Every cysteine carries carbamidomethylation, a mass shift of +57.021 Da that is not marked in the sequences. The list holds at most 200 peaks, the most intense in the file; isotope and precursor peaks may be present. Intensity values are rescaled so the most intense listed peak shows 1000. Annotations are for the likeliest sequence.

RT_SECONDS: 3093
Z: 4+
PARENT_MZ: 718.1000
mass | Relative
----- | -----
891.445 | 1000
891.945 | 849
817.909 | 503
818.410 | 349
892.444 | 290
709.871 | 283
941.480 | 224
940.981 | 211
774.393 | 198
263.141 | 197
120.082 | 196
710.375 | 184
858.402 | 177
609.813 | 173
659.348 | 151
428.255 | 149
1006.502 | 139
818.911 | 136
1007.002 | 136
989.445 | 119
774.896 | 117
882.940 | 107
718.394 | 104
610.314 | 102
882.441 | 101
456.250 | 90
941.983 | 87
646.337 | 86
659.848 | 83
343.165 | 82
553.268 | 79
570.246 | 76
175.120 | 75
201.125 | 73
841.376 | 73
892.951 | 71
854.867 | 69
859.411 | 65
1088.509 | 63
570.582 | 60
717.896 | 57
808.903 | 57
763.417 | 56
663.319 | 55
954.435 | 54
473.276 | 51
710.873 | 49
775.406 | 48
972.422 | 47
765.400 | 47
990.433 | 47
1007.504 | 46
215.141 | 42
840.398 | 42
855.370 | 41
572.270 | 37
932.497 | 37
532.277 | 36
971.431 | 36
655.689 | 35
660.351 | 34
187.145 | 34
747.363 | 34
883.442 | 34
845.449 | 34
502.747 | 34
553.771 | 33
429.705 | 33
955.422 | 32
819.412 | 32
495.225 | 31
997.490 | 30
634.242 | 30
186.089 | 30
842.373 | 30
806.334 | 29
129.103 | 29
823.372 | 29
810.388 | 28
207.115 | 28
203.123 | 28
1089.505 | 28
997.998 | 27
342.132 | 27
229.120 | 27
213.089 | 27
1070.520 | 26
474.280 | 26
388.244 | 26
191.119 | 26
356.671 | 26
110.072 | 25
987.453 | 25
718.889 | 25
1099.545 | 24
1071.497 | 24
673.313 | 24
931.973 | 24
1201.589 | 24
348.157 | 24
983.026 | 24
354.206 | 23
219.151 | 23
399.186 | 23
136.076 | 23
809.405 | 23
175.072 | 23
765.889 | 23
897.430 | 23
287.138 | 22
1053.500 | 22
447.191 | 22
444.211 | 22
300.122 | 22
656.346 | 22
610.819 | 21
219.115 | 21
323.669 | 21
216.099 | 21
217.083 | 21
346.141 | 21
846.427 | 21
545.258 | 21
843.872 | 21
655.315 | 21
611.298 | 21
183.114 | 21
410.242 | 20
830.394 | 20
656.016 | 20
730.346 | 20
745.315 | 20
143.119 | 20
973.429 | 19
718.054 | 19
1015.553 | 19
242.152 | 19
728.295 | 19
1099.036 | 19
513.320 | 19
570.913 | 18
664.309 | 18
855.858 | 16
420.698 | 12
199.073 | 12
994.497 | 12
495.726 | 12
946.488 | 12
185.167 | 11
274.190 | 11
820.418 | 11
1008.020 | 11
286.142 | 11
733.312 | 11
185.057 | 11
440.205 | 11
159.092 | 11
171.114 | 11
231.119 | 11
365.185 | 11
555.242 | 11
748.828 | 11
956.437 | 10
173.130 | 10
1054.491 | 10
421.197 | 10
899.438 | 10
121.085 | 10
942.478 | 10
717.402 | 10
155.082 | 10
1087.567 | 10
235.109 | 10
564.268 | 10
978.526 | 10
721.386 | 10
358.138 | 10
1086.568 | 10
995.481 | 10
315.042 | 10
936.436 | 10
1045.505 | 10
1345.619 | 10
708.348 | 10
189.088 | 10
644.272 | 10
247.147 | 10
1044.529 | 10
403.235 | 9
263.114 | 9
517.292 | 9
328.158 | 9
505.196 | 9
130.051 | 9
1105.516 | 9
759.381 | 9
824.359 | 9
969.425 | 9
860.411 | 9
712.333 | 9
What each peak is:
175.120  y1 +R
388.244  y3 +GR
517.292  y4 +E
646.337  y5 +E
323.669  y5^2
502.747  y9^2
553.268  y10^2 +T
609.813  y11^2 +I
659.348  y12^2 +V
709.871  y13^2 +T
774.393  y14^2 +E
817.909  y15^2 +S
891.445  y16^2 +F
940.981  y17^2 +V
1006.502  y18^2 +M
1070.520  y19^2 +Q
1099.036  y20^2 +G
215.141  b2 +IT
444.211  b4 +NN(+0.98)
572.270  b5 +Q
673.313  b6 +T
730.346  b7 +G
858.402  b8 +Q
989.445  b9 +M
1088.509  b10 +V
899.438  y8-18
987.453  y9-17
1201.589  y11-17
765.889  y14-17^2
808.903  y15-18^2
882.441  y16-18^2
931.973  y17-18^2
997.490  y18-18^2
555.242  b5-17
655.315  b6-18
712.333  b7-18
840.398  b8-18
841.376  b8-17
971.431  b9-18
972.422  b9-17
1071.497  b10-17
187.145  a2
173.130  internal TV-28
183.114  internal TV-18
186.089  internal GQ
189.088  internal TS
199.073  internal SE-18
201.125  internal TV
203.123  internal MV-28
207.115  internal FS-28
216.099  internal TN
217.083  internal SE
219.151  internal VF-28
231.119  internal MV
235.109  internal FS
247.147  internal VF
287.138  internal QTG
358.138  internal NN(+0.98)Q
120.082  imm. F
121.085  imm. F 13C
553.771  y10^2 13C
610.314  y11^2 13C
610.819  y11^2 13C2
659.848  y12^2 13C
660.351  y12^2 13C2
710.375  y13^2 13C
710.873  y13^2 13C2
774.896  y14^2 13C
809.405  y15-18^2 13C
818.410  y15^2 13C
818.911  y15^2 13C2
819.412  y15^2 13C3
842.373  b8-17 13C
859.411  b8 13C
860.411  b8 13C2
882.940  y16-18^2 13C
883.442  y16-18^2 13C2
891.945  y16^2 13C
892.444  y16^2 13C2
892.951  y16^2 13C3
941.480  y17^2 13C
941.983  y17^2 13C2
942.478  y17^2 13C3
973.429  b9-17 13C
997.998  y18-18^2 13C
1007.002  y18^2 13C
1007.504  y18^2 13C2
1089.505  b10 13C
1099.545  y20^2 13C
Putative peptide: ITNN(+0.98)QTGQMVFSETVITSVGDEEGRR (confidence 0.50); else ITN(+0.98)NQTGQMVFSETVITSVGDEEGRR (confidence 0.40)
The site of the modification is ambiguous.
From protein: Dickkopf-related protein 3 (DKK3, Q9UBP4); Residues: 118-143; Species: Homo sapiens

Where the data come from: The sample was taken from Homo sapiens. Proteolysis was carried out with trypsin. Fragmentation technique: HCD.